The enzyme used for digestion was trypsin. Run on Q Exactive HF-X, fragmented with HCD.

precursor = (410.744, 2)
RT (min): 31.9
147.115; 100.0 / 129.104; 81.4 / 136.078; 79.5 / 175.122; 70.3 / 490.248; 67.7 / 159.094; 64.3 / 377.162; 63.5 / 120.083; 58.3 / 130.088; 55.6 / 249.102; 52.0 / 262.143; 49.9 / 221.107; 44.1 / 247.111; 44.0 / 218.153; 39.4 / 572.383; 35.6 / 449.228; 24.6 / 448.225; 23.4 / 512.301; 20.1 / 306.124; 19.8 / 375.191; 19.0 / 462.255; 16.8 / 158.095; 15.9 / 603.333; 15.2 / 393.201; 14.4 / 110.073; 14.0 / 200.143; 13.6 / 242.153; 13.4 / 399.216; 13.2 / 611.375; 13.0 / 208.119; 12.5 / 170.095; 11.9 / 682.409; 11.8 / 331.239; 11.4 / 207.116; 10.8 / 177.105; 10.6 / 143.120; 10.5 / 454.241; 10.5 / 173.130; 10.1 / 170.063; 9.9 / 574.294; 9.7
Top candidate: [Gln->pyro-Glu]-QHGALLAK, near certain
Formula: C37H61N11O10
Calculated mass: 819.4603 Da
Intensity explained: 51%
Backbone bonds with an ion: 6 of 7
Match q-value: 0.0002
Order not fixed by the main ion series: Q1-H2
Ion assignments: 110.07 (imm(H)) | 129.10 (y(1)-H2O) | 130.09 (y(1)-NH3) | 147.12 (y(1)) | 200.14 (y(2)-H2O) | 218.15 (y(2)) | 221.11 (a(2)) | 242.15 (internal-GAL) | 249.10 (b(2)) | 306.12 (b(3)) | 331.24 (y(3)) | 377.16 (b(4)) | 462.26 (a(5)) | 490.25 (b(5)) | 572.38 (y(6)) | 603.33 (b(6))